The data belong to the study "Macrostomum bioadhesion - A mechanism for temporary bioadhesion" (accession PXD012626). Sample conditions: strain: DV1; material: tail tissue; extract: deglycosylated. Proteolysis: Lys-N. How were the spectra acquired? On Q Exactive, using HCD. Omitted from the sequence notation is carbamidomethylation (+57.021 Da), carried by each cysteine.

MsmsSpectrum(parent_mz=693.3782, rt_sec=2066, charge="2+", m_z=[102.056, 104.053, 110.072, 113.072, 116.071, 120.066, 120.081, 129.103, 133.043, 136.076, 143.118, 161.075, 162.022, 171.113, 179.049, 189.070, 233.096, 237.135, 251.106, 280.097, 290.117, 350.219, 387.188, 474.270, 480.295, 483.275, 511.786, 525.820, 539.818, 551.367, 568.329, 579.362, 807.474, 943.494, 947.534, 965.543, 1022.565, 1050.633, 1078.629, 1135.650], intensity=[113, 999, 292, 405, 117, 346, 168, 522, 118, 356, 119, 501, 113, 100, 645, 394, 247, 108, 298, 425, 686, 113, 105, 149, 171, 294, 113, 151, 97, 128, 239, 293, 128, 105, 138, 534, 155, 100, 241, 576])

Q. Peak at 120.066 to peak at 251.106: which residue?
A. The residue matching the gap of 131.040 is methionine (M), residue mass 131.040.

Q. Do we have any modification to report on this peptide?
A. No, nothing to report.

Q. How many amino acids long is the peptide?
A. 13 residues.

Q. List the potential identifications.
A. KTLHVIDTGIGMT
Assignment confidence: 99%

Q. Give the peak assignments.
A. 120.066 -> y1; 251.106 -> y2; 480.295 -> b4; 579.362 -> b5; 807.474 -> b7; 965.543 -> b9; 483.275 -> b9^2; 1078.629 -> b10; 539.818 -> b10^2; 1135.650 -> b11; 568.329 -> b11^2; 102.056 -> y1-H2O; 233.096 -> y2-H2O; 290.117 -> y3-H2O; 947.534 -> b9-H2O; 474.270 -> b9-H2O^2; 551.367 -> a5; 1050.633 -> a10; 143.118 -> GI-CO internal; 161.075 -> GM-CO internal; 171.113 -> GI internal; 189.070 -> GM internal; 237.135 -> HV internal; 350.219 -> LHV internal; 387.188 -> IDTG internal; 104.053 -> immonium M; 110.072 -> immonium H

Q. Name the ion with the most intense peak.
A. The peak at m/z 104.053 is assigned to immonium M, which represents the immonium ion of methionine.

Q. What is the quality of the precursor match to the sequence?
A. The mass error is +2.5 ppm, as the calculated m/z is 693.3765.

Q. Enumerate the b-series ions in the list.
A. b4, b5, b7, b9, b10 and b11.

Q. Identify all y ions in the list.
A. y1 and y2.